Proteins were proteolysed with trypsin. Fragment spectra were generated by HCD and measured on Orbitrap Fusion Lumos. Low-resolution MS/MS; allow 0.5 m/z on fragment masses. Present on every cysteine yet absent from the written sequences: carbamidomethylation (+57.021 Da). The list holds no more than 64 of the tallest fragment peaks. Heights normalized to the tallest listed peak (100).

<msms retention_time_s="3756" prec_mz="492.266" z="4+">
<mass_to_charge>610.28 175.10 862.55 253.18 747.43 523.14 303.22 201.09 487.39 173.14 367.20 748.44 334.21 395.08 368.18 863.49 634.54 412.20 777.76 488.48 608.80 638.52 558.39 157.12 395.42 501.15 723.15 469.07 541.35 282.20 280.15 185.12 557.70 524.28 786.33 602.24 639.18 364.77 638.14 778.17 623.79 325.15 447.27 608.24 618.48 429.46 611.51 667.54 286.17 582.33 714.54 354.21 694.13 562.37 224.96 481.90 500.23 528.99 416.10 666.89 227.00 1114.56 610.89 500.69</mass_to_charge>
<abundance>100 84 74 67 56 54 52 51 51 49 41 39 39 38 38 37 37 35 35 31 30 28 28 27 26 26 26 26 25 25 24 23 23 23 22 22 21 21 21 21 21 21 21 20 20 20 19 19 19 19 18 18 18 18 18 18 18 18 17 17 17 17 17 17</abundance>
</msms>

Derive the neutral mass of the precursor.
1965.035 Da; that is (m/z − 1.00728) times 4.

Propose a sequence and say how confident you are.
  PPSIQDLTDHDLFAIKR (99%)

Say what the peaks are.
175.10 [y1 +R]; 303.22 [y2 +K]; 416.10 [y3 +I]; 487.39 [y4 +A]; 634.54 [y5 +F]; 747.43 [y6 +L]; 862.55 [y7 +D]; 500.23 [y8++ +H]; 334.21 [y8+++]; 1114.56 [y9 +D]; 557.70 [y9++]; 608.80 [y10++ +T]; 786.33 [y13++ +QDL]; 623.79 [y16+++ +PSI]; 282.20 [b3 +PPS]; 395.08 [b4 +I]; 523.14 [b5 +Q]; 638.52 [b6 +D]; 610.28 [b11++]; 666.89 [b12++ +L]; 157.12 [y1-H2O]; 286.17 [y2-NH3]; 524.28 [b5 M+1]; 863.49 [y7 M+1]

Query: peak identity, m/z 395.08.
m/z: 395.08 | Ion: b4 | Description: the first 4 residues (PPSI), charge 1+

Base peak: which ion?
m/z 610.28 is labelled b11++, which refers to the first 11 residues (PPSIQDLTDHD), charge 2+.